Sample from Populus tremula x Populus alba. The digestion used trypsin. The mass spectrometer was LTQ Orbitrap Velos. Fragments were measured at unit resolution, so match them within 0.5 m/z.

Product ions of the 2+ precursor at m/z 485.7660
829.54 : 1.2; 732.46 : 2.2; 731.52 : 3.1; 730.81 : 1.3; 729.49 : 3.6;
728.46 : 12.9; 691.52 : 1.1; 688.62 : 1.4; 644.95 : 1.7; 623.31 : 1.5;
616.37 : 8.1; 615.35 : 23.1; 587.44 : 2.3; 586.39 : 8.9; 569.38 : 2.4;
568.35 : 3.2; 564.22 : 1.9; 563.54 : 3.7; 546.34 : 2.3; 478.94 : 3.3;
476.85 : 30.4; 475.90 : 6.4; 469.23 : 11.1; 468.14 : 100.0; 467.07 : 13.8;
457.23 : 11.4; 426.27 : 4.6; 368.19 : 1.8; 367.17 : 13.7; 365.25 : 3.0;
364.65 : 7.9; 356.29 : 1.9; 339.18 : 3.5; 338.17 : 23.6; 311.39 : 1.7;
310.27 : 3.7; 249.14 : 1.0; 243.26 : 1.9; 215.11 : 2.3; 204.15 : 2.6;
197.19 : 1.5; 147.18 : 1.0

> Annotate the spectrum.
204.15 [y2] | 215.11 [a2] | 338.17 [b3-H2O] | 364.65 [y6^2+] | 367.17 [y3] | 368.19 [y3 isotope] | 468.14 [y4] | 469.23 [y4 isotope] | 476.85 [precursor-H2O^2+] | 586.39 [b5-H2O] | 587.44 [b5-H2O isotope] | 615.35 [y5] | 616.37 [y5 isotope] | 728.46 [y6] | 729.49 [y6 isotope]

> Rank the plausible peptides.
ELLFTYGK
Certainty: 0.99
Next best: none

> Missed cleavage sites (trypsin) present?
None present.

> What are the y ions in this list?
y2, y3, y4, y5 and y6.